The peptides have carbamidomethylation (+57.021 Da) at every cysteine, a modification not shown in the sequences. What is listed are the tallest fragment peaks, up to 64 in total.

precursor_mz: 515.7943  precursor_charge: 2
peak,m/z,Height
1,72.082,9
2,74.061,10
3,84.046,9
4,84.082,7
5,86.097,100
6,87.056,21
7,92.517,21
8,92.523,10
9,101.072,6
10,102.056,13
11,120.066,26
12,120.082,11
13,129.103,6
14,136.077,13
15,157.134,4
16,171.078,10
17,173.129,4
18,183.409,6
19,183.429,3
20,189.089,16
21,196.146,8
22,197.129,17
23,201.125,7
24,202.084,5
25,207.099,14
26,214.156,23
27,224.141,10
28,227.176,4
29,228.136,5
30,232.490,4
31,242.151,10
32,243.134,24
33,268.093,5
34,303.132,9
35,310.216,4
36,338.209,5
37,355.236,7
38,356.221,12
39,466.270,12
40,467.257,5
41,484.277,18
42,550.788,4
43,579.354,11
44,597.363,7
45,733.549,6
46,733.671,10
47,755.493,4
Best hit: QILEILNST - 99%
PTMs: none
Calculated mass: 1029.5706 Da
Mass error: +3.3 ppm
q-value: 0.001
Measured neutral mass: 1029.574 Da
Specificity: one end was not made by the enzyme
Residues the ladder does not order: Q1-I2, L6-N7
Identified fragments: immonium T (74.061), immonium E-H2O (84.046), immonium L/I (86.097), immonium N (87.056), a1 (101.072), y1-H2O (102.056), y1 (120.066), y2-H2O (189.089), internal NS (202.084), y2 (207.099), a2 (214.156), b2-H2O (224.141), internal IL (227.176), internal LN (228.136), b2 (242.151), internal LE (243.134), y3-H2O (303.132), b3-NH3 (338.209), b3 (355.236), internal ILE (356.221), b4-H2O (466.270), b4-NH3 (467.257), b4 (484.277), b5-H2O (579.354), b5 (597.363)

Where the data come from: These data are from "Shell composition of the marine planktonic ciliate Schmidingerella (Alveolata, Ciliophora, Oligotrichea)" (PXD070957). The digestion used trypsin. Instrument used: Q Exactive. Fragmentation used: HCD.